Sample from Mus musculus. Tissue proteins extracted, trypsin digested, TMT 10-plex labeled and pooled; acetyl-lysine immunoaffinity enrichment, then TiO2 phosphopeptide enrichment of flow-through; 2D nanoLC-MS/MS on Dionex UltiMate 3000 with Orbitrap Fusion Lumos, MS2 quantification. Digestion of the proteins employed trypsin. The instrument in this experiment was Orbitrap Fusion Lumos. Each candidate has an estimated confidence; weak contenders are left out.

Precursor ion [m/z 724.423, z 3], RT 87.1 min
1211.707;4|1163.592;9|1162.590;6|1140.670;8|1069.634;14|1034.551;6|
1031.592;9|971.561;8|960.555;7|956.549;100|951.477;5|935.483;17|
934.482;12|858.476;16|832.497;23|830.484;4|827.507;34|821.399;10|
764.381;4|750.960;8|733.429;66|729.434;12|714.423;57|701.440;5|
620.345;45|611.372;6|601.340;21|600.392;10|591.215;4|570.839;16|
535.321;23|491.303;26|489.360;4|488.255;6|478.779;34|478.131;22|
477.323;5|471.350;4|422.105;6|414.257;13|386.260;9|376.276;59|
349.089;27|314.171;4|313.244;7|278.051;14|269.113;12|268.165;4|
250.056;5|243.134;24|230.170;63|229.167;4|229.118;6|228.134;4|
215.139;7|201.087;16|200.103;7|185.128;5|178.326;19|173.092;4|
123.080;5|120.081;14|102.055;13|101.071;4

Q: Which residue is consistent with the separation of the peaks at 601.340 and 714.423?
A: For a gap of 113.083, the match is leucine or isoleucine (L/I), with residue mass 113.084.

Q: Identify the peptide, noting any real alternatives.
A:
  [TMT6plex]-EELILELAAQVLEDK[TMT6plex] (99%)

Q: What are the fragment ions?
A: 956.55 b6; 733.43 y4; 230.17 cleaved tag; 376.28 y1; 714.42 b4; 620.35 y3; 827.51 b5; 491.30 y2; 243.13 internal EL; 832.50 y5; 601.34 b3; 1069.63 b7; 102.06 Imm-E; 1031.59 y7; 1140.67 b8; 960.56 y6; 200.10 internal AQ; 215.14 internal EL-CO; 488.26 b2; 185.13 internal LA; 314.17 internal ELA; 1211.71 b9; 228.13 internal QV; 101.07 Imm-Q

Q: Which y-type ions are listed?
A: y1, y2, y3, y4, y5, y6 and y7.

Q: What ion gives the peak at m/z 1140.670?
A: It is b8 at m/z 1140.670: the first 8 residues (EELILELA), charge 1+.

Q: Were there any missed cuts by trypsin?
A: There are none.

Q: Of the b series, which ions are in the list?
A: b2, b3, b4, b5, b6, b7, b8 and b9.